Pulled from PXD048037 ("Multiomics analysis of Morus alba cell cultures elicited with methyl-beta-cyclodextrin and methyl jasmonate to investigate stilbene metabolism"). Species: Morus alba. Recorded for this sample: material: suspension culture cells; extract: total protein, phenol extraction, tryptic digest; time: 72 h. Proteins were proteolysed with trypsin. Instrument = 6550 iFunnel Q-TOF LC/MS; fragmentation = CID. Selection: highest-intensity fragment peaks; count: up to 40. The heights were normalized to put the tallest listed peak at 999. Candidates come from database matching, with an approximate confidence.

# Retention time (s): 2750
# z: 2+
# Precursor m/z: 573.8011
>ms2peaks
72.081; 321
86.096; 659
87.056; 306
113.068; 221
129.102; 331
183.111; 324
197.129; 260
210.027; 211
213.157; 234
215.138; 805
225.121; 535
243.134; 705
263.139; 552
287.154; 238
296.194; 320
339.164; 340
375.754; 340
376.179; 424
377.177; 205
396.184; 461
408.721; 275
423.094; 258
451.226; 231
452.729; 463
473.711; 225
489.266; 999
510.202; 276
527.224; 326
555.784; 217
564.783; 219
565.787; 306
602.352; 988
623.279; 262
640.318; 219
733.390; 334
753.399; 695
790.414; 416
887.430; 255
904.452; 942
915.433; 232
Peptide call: ELNGMLLNDK
Confidence: 0.60
Runners-up: ELNGMLINDK - 0.30
Mass alone cannot separate the I and L versions.
Observed mass: 1145.588 Da
Peak assignments under the best match: {"86.096": "immonium L/I", "87.056": "immonium N", "129.102": "y1-18", "215.138": "a2", "225.121": "b2-18", "243.134": "b2", "339.164": "b3-18", "376.179": "y3", "396.184": "b4-18", "452.729": "y8^2+", "489.266": "y4", "527.224": "b5-18", "564.783": "prec-18^2+", "602.352": "y5", "640.318": "b6-18", "733.390": "y6", "753.399": "b7-18", "790.414": "y7", "887.430": "y8-17", "904.452": "y8"}